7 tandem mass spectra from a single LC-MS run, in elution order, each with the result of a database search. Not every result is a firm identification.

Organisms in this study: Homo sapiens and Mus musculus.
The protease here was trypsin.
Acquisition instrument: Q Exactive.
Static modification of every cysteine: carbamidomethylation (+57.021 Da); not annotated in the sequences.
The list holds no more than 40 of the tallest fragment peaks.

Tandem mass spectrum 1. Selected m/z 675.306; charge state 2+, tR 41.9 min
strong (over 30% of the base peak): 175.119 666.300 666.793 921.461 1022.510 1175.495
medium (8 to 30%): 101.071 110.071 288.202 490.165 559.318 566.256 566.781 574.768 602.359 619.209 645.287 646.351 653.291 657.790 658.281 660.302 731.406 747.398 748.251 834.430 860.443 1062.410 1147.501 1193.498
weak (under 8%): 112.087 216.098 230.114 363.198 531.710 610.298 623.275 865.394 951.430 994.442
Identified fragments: 175.119 y1 | 288.202 y2 | 602.359 y5 | 731.406 y6 | 860.443 y7 | 574.768 y9^2 | 490.165 b4 | 619.209 b5 | 748.251 b6 | 1062.410 b9 | 531.710 b9^2 | 1175.495 b10 | 994.442 y8-NH3 | 566.256 y9-NH3^2 | 623.275 y10-NH3^2 | 1147.501 a10 | 666.300 precursor-H2O^2 | 666.793 precursor-NH3^2 | 216.098 int(NT) | 110.071 imm H | 112.087 imm R-NH3
ID: SNHEEEVNTLR, carrying a sodium ion in place of a proton (+21.982 Da) at an undetermined site
Match probability: 0.90

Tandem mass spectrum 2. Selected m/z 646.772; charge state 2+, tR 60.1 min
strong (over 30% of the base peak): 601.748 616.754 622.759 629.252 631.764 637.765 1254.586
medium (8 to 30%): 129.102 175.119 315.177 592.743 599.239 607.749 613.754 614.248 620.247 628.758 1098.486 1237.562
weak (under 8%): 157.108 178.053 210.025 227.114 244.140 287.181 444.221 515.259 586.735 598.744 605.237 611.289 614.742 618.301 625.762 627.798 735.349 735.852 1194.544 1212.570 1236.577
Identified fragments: 175.119 y1 | 611.289 y4 | 244.140 b2 | 315.177 b3 | 444.221 b4 | 515.259 b5 | 157.108 y1-H2O | 227.114 b2-NH3 | 287.181 a3 | 637.765 precursor-H2O^2
ID: SRAEAESWYR plus a calcium ion in place of two protons (+37.947 Da), site not determined
Match probability: 0.75

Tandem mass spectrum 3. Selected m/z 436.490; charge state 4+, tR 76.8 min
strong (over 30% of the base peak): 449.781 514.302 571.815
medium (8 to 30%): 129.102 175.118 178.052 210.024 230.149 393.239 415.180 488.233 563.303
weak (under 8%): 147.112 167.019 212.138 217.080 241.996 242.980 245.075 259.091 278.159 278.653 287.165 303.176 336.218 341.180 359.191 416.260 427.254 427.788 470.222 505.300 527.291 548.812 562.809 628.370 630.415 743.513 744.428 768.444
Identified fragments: 175.118 y1 | 303.176 y2 | 416.260 y3 | 336.218 y5^2 | 393.239 y6^2 | 449.781 y7^2 | 514.302 y8^2 | 571.815 y9^2 | 230.149 b2 | 359.191 b3 | 488.233 b4 | 768.444 y6-NH3 | 505.300 y8-H2O^2 | 562.809 y9-H2O^2 | 563.303 y9-NH3^2 | 212.138 b2-H2O | 341.180 b3-H2O | 470.222 b4-H2O | 217.080 int(N[Deamidated]E-CO) | 245.075 int(N[Deamidated]E) | 259.091 int(EE)
ID: TKEEIN[Deamidated]ELNRVIQR
Match probability: 0.99

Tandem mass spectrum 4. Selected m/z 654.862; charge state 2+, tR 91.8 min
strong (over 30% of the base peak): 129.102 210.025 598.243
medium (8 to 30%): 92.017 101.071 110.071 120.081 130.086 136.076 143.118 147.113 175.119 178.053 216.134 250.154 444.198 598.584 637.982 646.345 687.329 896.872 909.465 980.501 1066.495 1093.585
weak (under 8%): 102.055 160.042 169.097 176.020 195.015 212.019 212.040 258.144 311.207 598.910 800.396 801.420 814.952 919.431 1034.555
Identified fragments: 147.113 y1 | 909.465 y8 | 980.501 y9 | 1093.585 y10 | 216.134 b2 | 1034.555 b10 | 129.102 y1-H2O | 130.086 y1-NH3 | 258.144 y2-NH3 | 311.207 b3-H2O | 646.345 precursor-NH3^2 | 101.071 imm Q | 102.055 imm E
ID: SKLAGLEEALQK, carrying a sodium ion in place of a proton (+21.982 Da) at an undetermined site
Match probability: 0.40

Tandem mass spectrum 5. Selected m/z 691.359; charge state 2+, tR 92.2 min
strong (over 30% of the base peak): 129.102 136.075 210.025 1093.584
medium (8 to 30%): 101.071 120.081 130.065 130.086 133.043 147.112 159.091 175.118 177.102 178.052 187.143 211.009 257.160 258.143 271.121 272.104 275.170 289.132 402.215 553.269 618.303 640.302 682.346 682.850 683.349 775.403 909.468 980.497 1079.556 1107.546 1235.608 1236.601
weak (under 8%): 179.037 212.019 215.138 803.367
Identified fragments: 147.112 y1 | 275.170 y2 | 909.468 y8 | 980.497 y9 | 1093.584 y10 | 289.132 b2 | 402.215 b3 | 1107.546 b10 | 1235.608 b11 | 618.303 b11^2 | 129.102 y1-H2O | 130.086 y1-NH3 | 257.160 y2-H2O | 258.143 y2-NH3 | 271.121 b2-H2O | 272.104 b2-NH3 | 133.043 a1 | 1079.556 a10 | 682.346 precursor-H2O^2 | 682.850 precursor-NH3^2 | 101.071 imm Q | 683.349 precursor-NH3^2+i | 1236.601 b11+i
ID: CKLAGLEEALQK plus a sodium ion in place of a proton (+21.982 Da), site not determined
Match probability: 0.40

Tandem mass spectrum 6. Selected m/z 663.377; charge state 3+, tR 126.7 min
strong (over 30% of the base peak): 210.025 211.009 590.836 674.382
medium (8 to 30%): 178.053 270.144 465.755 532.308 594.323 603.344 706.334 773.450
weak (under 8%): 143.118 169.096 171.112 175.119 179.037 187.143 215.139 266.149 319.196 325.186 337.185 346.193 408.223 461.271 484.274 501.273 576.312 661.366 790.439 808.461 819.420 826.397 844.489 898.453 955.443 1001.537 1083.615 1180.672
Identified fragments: 319.196 y3 | 461.271 y5 | 532.308 y6 | 603.344 y7 | 674.382 y8 | 773.450 y9 | 844.489 y10 | 1083.615 y13 | 1180.672 y14 | 590.836 y14^2 | 215.139 b2 | 484.274 b5 | 808.461 b9 | 790.439 b9-H2O | 187.143 a2 | 266.149 int(PPA) | 270.144 int(TPA) | 325.186 int(PGGL) | 337.185 int(PPAA) | 408.223 int(PPAAA)
ID: LTPATPGGLPPAAAVAAAAATAK
Match probability: 0.99

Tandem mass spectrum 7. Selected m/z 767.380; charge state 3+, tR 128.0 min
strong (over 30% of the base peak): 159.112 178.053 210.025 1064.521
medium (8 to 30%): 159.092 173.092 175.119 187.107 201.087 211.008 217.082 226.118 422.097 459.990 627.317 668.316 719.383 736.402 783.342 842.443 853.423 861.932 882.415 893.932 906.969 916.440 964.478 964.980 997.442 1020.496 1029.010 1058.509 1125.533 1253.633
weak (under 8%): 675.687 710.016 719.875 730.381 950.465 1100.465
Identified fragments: 175.119 y1 | 668.316 y5 | 783.342 y6 | 882.415 y7 | 997.442 y8 | 1125.533 y9 | 1253.633 y10 | 627.317 y10^2 | 719.383 y12^2 | 842.443 y14^2 | 906.969 y15^2 | 964.478 y16^2 | 1029.010 y17^2 | 1064.521 y18^2 | 710.016 y18^3 | 173.092 b2 | 1020.496 y17-NH3^2 | 226.118 b3-H2O | 201.087 int(AE) | 964.980 y16^2+i
ID: ATAEN[Deamidated]EFVALKKDVDCAYVR
Match probability: 0.99